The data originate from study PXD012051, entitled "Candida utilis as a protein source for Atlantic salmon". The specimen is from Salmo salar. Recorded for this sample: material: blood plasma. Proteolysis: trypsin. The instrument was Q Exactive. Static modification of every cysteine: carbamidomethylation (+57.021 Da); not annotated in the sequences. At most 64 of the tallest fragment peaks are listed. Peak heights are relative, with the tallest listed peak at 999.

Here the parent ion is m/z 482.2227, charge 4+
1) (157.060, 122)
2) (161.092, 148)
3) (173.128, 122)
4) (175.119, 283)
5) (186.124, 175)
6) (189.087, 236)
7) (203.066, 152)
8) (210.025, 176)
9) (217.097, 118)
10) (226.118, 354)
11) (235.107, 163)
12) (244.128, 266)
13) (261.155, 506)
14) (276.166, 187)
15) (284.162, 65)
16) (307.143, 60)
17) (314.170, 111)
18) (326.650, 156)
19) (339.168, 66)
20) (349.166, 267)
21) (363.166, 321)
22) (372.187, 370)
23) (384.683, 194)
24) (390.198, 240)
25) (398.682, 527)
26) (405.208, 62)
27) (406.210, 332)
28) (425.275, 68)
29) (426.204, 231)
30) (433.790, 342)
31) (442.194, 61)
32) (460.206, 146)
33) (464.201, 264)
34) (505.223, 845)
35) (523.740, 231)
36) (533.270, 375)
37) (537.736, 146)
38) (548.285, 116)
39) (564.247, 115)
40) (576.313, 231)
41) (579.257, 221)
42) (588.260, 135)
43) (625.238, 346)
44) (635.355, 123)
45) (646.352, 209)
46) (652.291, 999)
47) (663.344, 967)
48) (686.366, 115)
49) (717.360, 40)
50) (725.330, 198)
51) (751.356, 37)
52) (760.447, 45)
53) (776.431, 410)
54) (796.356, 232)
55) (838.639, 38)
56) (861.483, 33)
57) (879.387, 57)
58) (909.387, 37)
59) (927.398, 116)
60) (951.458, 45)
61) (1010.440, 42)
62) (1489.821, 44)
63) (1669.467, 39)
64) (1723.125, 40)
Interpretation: SDKEQHAMFTVFDENK [99%]
Modified residues: none | Molecular formula: C83H124N22O29S | Precursor mass error: -0.4 ppm | Explained intensity: 43% | Bonds covered: 12 of 15 | From protein: ferroxidase (f5, A0A1S3NXF1) | Species: Salmo salar | Neutral mass: 1924.862 Da | Order not fixed by the main ion series: S1-D2, K3-E4, N15-K16
Fragment assignments: 203.066 [b2], 244.128 [y2-NH3], 261.155 [y2], 326.650 [y5^2], 363.166 [b6^2], 372.187 [y3-H2O], 390.198 [y3], 398.682 [b7^2], 442.194 [b4-H2O], 460.206 [b4], 464.201 [b8^2], 505.223 [y4], 537.736 [b9^2], 579.257 [b10-H2O^2], 588.260 [b5], 652.291 [y5], 751.356 [y6], 796.356 [b7], 909.387 [b8-H2O], 927.398 [b8]
Likely also present: IAELENQLQETR (3+, m/z 481.92): 175.119 [y1], 276.166 [y2], 314.170 [b3], 405.208 [y3], 533.270 [y4], 646.352 [y5]